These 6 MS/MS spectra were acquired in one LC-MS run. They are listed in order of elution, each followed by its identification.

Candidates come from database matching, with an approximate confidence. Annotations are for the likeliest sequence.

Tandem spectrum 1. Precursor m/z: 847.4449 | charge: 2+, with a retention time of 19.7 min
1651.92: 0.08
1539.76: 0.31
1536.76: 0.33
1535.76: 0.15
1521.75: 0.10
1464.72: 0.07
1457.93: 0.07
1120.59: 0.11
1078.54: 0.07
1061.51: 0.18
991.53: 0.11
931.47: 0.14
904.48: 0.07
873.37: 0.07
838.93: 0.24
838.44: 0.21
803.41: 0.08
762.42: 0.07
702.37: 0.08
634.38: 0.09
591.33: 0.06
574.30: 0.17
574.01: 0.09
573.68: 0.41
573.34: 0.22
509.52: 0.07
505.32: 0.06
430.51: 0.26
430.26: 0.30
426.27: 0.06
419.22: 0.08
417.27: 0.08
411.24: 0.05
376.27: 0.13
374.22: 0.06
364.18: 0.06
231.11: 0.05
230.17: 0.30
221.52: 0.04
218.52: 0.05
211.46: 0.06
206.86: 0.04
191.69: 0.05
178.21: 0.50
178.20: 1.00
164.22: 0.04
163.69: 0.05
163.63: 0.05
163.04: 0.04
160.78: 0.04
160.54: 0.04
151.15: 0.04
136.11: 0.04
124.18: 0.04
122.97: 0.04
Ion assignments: 230.17 (tag ion); 374.22 (b2); 376.27 (y1); 417.27 (a3); 505.32 (y2); 574.30 (b4); 702.37 (b5); 762.42 (y4); 803.41 (b6); 838.44 (precursor-NH3(2+)); 931.47 (b7); 991.53 (y6)
First choice: [TMT6plex]-GSAEQTQEQEK[TMT6plex] isolated at M+1, probability 99%
Intensity explained: 20%; Backbone bonds with an ion: 7 of 10; Species: Mus musculus

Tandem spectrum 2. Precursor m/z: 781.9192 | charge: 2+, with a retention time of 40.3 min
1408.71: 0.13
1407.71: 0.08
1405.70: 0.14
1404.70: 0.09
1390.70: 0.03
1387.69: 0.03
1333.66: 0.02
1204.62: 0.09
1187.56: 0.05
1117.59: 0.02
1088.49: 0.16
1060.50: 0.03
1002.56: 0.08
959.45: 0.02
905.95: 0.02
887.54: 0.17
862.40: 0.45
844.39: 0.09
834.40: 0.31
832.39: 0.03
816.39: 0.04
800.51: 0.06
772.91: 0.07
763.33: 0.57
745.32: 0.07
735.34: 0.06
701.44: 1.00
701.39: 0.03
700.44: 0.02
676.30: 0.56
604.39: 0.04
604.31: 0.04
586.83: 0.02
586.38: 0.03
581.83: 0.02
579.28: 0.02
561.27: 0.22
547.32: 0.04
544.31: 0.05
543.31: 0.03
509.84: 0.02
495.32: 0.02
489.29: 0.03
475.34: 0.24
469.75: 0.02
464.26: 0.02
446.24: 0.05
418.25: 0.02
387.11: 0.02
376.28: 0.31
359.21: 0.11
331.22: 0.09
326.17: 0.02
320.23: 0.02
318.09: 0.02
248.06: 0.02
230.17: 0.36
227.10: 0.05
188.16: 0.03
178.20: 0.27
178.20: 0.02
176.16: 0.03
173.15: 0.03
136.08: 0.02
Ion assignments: 227.10 (PE internal); 230.17 (tag ion); 318.09 (SN[Deamidated]D internal); 326.17 (VPE internal); 331.22 (a1); 359.21 (b1); 376.28 (y1); 418.25 (a2); 446.24 (b2); 475.34 (y2); 561.27 (b3); 586.38 (y3-H2O); 604.39 (y3); 676.30 (b4); 701.44 (y4); 735.34 (a5); 745.32 (b5-H2O); 763.33 (b5); 772.91 (precursor-H2O(2+)); 800.51 (y5); 834.40 (a6); 844.39 (b6-H2O); 862.40 (b6); 887.54 (y6); 959.45 (b7); 1002.56 (y7); 1060.50 (a8); 1088.49 (b8); 1117.59 (y8); 1187.56 (b9); 1204.62 (y9)
First choice: [TMT6plex]-ESN[Deamidated]DSVPEVK[TMT6plex], probability 99%
Intensity explained: 79%; Backbone bonds with an ion: 9 of 9; Species: Mus musculus

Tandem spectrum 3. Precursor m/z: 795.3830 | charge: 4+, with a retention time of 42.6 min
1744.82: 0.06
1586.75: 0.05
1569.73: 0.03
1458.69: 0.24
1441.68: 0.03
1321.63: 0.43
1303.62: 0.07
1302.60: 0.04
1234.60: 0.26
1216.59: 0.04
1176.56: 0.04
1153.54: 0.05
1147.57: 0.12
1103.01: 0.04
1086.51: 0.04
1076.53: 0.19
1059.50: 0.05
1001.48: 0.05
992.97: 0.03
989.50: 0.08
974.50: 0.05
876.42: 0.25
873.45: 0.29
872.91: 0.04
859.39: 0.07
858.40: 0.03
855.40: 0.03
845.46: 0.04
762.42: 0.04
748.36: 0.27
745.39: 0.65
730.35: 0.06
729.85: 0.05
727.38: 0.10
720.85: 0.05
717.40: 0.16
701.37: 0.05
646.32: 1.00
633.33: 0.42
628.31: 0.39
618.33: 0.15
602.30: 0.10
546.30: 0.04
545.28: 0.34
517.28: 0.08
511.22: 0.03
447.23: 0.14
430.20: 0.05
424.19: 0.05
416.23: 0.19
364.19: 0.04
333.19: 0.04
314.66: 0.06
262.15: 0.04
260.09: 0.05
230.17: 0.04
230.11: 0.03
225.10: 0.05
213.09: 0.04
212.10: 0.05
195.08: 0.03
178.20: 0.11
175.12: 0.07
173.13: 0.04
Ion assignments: 175.12 (y1); 212.10 (QT-H2O internal); 225.10 (HS internal); 230.11 (QT internal); 230.17 (tag ion); 260.09 (SDG internal); 262.15 (y2); 333.19 (y3); 416.23 (b2); 424.19 (SAQH internal); 430.20 (y4-NH3); 447.23 (y4); 517.28 (a3); 545.28 (b3); 546.30 (y5); 618.33 (a4); 628.31 (b4-H2O); 633.33 (y6); 646.32 (b4); 717.40 (a5); 720.85 (y14-H2O(2+)); 727.38 (b5-H2O); 729.85 (y14(2+)); 730.35 (y7-H2O); 745.39 (b5); 748.36 (y7); 845.46 (a6); 858.40 (y8-H2O); 859.39 (y8-NH3); 872.91 (y17(2+)); 873.45 (b6); 876.42 (y8); 974.50 (b7); 989.50 (y9); 992.97 (y20-NH3(2+)); 1001.48 (y20(2+)); 1059.50 (y10-NH3); 1076.53 (y10); 1086.51 (b20-NH3(2+)); 1147.57 (y11); 1176.56 (b9); 1216.59 (y12-H2O); 1234.60 (y12); 1302.60 (b11-H2O); 1303.62 (y13-H2O); 1321.63 (y13); 1441.68 (y14-NH3); 1458.69 (y14); 1569.73 (y15-NH3); 1586.75 (y15); 1744.82 (y17)
First choice: [TMT6plex]-ADETVQTSDGSISAQHSSASLQDSVNASR isolated at M+1, probability 99%
Intensity explained: 92%; Backbone bonds with an ion: 23 of 28; Species: Mus musculus

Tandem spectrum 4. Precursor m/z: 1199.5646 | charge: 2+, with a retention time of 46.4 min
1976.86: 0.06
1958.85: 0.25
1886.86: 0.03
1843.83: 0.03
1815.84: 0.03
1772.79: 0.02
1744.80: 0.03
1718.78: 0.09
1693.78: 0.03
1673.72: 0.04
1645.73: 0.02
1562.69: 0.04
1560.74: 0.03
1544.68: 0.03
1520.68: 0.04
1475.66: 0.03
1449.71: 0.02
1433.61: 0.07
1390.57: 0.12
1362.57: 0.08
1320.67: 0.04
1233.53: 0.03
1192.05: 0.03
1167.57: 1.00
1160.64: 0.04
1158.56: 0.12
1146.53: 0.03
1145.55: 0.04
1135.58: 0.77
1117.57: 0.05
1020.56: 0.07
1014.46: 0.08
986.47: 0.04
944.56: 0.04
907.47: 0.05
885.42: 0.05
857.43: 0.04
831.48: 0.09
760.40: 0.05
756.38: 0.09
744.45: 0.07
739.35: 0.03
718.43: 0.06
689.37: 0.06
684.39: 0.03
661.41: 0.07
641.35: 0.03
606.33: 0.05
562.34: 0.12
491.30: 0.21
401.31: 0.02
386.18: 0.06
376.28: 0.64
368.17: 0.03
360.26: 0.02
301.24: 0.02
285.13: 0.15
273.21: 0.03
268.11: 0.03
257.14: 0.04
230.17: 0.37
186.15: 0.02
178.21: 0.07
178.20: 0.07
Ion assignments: 230.17 (tag ion); 257.14 (a2); 285.13 (b2); 368.17 (b3-H2O); 376.28 (y1); 386.18 (b3); 491.30 (y2); 562.34 (y3); 641.35 (b5); 661.41 (y4); 739.35 (b6-NH3); 744.45 (y5-CH4SO); 756.38 (b6); 831.48 (y6-CH4SO); 857.43 (a7); 885.42 (b7); 944.56 (y7-CH4SO); 986.47 (a8); 1014.46 (b8); 1160.64 (y9-CH4SO); 1167.57 (precursor-CH4SO(2+)); 1320.67 (y10-CH4SO); 1362.57 (a11); 1390.57 (b11); 1449.71 (y11-CH4SO); 1673.72 (b14-CH4SO); 1693.78 (y13-CH4SO); 1772.79 (b15-CH4SO); 1843.83 (b16-CH4SO); 1958.85 (b17-CH4SO)
First choice: FHTVRDEEC[Carbamidomethyl]SELSM[Oxidation]VADK[TMT6plex], probability 99%
Intensity explained: 64%; Backbone bonds with an ion: 11 of 17

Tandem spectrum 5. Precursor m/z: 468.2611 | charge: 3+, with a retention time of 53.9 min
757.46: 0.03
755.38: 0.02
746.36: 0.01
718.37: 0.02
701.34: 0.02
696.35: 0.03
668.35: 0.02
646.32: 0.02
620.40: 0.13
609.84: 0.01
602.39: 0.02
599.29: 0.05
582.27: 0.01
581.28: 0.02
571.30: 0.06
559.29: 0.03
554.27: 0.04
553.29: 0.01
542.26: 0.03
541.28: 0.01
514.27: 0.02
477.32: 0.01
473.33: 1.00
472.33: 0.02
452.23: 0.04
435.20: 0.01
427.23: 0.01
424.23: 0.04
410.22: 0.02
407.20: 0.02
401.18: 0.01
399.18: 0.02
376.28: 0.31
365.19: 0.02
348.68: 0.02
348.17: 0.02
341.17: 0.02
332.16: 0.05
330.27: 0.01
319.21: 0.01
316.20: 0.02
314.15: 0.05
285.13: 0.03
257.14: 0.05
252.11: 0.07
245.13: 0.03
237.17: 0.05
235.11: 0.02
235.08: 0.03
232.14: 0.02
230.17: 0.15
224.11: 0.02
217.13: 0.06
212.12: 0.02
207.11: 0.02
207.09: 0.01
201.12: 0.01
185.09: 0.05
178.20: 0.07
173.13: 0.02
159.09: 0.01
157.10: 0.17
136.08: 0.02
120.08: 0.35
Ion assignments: 120.08 (F immonium); 157.10 (a2); 173.13 (SL-CO internal); 185.09 (b2); 201.12 (SL internal); 207.11 (FS-CO internal); 217.13 (PF-CO internal); 224.11 (NH-CO internal); 230.17 (tag ion); 235.11 (FS internal); 237.17 (y2(2+)); 245.13 (PF internal); 252.11 (NH internal); 257.14 (HF-CO internal); 285.13 (HF internal); 314.15 (b3-H2O); 332.16 (b3); 365.19 (LNH internal); 376.28 (y1); 399.18 (NHF internal); 401.18 (b4-H2O); 452.23 (SLNH internal); 473.33 (y2); 514.27 (b5-H2O); 559.29 (PFSLN internal); 602.39 (y3-H2O); 609.84 (y8(2+)); 620.40 (y3); 646.32 (b6); 696.35 (PFSLNH internal); 757.46 (y4)
First choice: SPFSLNHFPK[TMT6plex], probability 99%
Intensity explained: 79%; Backbone bonds with an ion: 6 of 9; Species: Mus musculus

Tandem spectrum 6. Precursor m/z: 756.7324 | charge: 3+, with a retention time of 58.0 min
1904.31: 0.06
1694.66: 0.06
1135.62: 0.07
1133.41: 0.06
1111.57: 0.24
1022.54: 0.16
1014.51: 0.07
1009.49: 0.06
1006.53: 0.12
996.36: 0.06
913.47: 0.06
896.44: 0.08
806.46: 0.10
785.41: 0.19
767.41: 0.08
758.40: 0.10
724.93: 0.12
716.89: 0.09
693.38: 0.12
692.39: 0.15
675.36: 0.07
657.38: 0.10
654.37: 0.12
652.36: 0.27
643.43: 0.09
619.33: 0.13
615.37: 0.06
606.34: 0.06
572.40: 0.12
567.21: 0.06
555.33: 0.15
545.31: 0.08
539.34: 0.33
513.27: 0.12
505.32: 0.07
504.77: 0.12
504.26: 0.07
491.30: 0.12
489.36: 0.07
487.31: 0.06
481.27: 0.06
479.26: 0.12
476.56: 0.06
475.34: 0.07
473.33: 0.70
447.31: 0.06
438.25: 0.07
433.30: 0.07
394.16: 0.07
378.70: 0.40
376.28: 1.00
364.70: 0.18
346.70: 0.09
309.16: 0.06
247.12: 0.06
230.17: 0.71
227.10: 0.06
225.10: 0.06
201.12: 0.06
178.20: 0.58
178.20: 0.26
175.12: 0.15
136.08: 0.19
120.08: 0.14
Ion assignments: 136.08 (Y immonium); 230.17 (tag ion); 376.28 (y1); 378.70 (b4(2+)); 513.27 (b7-H2O(2+)); 539.34 (y2); 555.33 (b3-CH4SO); 619.33 (b3); 654.37 (y3); 692.39 (b4-CH4SO); 785.41 (y4); 896.44 (y5-NH3); 913.47 (y5); 1014.51 (y6); 1111.57 (y7)
First choice: [TMT6plex]-M[Oxidation]LEHLSSLPTQMDYK[TMT6plex] isolated at M+1, probability 99%
Intensity explained: 41%; Backbone bonds with an ion: 9 of 14; Species: Mus musculus

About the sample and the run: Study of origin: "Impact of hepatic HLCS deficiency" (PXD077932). Taxonomy: Mus musculus. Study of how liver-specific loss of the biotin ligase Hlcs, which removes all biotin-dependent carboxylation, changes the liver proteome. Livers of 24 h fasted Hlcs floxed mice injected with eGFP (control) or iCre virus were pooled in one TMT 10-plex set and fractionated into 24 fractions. Sample conditions: run type: fraction series; material: liver; genotype: Hlcs floxed; time: 24 h fasted; tmt mix: eGFP-injected control and iCre-injected Hlcs liver knockout; fraction: 6. The protease here was trypsin. The instrument was Orbitrap Fusion Lumos, and the fragmentation method was HCD.